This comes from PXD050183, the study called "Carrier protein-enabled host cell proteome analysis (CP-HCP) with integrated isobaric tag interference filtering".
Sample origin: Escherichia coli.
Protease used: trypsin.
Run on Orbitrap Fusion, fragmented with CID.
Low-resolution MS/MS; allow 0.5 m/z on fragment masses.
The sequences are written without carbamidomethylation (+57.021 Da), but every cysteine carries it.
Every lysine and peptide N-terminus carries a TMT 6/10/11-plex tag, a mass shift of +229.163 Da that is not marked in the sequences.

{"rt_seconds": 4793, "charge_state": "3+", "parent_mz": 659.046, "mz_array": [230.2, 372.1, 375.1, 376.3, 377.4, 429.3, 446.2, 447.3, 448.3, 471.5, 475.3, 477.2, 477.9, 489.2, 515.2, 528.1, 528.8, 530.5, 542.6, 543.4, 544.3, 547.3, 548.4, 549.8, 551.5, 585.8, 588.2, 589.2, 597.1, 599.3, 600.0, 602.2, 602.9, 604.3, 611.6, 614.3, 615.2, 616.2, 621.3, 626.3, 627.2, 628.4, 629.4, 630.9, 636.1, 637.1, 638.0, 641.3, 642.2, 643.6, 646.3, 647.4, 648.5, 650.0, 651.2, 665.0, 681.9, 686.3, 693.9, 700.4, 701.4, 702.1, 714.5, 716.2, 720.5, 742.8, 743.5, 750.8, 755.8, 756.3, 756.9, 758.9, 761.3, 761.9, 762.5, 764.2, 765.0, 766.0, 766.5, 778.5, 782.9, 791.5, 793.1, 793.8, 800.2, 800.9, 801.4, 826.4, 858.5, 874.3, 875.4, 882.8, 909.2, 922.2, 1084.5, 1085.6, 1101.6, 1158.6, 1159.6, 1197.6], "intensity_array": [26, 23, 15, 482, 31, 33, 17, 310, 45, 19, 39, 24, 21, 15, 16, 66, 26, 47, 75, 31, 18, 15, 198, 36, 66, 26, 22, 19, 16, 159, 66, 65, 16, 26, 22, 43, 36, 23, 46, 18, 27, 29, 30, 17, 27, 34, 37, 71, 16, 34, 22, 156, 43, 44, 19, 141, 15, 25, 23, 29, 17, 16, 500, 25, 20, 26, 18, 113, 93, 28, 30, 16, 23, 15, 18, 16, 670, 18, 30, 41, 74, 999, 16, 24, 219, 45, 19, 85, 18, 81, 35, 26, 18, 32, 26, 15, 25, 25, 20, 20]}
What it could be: {"SQSNPMPIIMVTAK": "very high"}
Modifications: only the fixed ones
Elemental formula: C81[13C]8H153N19[15N]2O24S2
Share of listed intensity explained: 66%
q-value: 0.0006
Order not fixed by the main ion series: S1-N4, P5-M6, P7-I8
Fragment annotation: 376.3: y1, 447.3: y2, 548.4: y3, 647.4: y4, 778.5: y5, 1101.6: y8, 551.5: y8^2+, 646.3: b4, 874.3: b6, 1084.5: b8, 1197.6: b9, 599.3: b9^2+, 665.0: b10^2+, 714.5: b11^2+, 765.0: b12^2+, 800.2: b13^2+, 429.3: y2-H2O, 628.4: b4-H2O, 755.8: b12-H2O^2+, 791.5: b13-H2O^2+, 377.4: y1 iso1, 448.3: y2 iso1, 648.5: y4 iso1, 875.4: b6 iso1, 1085.6: b8 iso1